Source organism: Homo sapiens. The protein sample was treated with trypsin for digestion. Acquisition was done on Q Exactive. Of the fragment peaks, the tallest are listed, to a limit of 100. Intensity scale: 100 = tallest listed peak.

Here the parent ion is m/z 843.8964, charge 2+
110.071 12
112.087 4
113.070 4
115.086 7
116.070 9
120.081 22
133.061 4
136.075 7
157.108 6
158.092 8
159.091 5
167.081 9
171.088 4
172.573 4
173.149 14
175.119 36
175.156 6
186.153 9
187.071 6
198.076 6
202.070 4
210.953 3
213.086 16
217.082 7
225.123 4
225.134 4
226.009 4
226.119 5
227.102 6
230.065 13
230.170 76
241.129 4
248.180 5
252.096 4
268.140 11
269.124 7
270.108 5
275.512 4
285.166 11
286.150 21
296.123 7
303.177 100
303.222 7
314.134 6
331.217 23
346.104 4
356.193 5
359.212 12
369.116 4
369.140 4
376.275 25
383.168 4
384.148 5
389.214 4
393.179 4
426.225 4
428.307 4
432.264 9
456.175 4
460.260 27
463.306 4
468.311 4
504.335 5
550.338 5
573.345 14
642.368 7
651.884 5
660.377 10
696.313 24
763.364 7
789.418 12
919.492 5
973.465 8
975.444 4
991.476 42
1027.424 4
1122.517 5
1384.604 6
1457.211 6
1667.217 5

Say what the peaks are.
112.087 -> immonium R-NH3, 120.081 -> immonium F, 157.108 -> y1-H2O, 158.092 -> y1-NH3, 175.119 -> y1, 217.082 -> internal-SQ(deam), 230.170 -> whole tag, 285.166 -> y2-H2O, 286.150 -> y2-NH3, 303.177 -> y2, 303.222 -> a1, 331.217 -> b1, 432.264 -> a2, 460.260 -> b2, 573.345 -> b3, 642.368 -> b4-H2O, 660.377 -> b4, 696.313 -> y5, 789.418 -> b5, 973.465 -> b7-H2O, 991.476 -> b7, 1122.517 -> b8, 1384.604 -> b10

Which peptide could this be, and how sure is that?
(tmt)-TELSQ(deam)SDMFDQR
Confidence: confident, 99%

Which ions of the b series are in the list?
b1, b2, b3, b4, b5, b7, b8 and b10.

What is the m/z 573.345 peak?
You are looking at b3 at m/z 573.345, which corresponds to the first 3 residues (TEL), charge 1+.